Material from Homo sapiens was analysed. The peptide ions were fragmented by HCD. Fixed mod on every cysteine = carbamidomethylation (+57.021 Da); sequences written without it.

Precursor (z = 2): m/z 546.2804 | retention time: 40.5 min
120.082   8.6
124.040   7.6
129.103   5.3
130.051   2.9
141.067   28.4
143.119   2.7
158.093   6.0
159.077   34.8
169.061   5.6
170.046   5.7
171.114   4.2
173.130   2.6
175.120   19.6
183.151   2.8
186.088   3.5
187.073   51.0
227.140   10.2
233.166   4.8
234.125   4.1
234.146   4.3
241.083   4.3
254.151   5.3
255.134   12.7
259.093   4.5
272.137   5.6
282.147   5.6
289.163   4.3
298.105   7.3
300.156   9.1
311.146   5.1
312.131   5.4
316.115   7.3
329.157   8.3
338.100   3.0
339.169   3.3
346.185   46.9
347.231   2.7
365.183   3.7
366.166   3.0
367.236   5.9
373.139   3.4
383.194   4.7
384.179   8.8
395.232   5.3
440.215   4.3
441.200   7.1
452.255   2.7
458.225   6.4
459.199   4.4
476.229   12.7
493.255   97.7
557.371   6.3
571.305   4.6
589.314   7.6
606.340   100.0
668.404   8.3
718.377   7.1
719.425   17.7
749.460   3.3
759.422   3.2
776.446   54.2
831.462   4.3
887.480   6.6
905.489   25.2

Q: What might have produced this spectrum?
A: {"GEEGLLFGNR": "secure"}

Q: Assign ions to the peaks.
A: 175.120: y1 +R | 289.163: y2 +N | 346.185: y3 +G | 493.255: y4 +F | 606.340: y5 +L | 719.425: y6 +L | 776.446: y7 +G | 905.489: y8 +E | 187.073: b2 +GE | 316.115: b3 +E | 373.139: b4 +G | 158.093: y1-NH3 | 272.137: y2-NH3 | 329.157: y3-NH3 | 476.229: y4-NH3 | 589.314: y5-NH3 | 759.422: y7-NH3 | 887.480: y8-H2O | 169.061: b2-H2O | 298.105: b3-H2O | 159.077: a2 | 143.119: internal GL-CO | 171.114: internal GL | 241.083: internal EE-H2O | 259.093: internal EE | 282.147: internal EGL-H2O | 300.156: internal EGL | 120.082: imm. F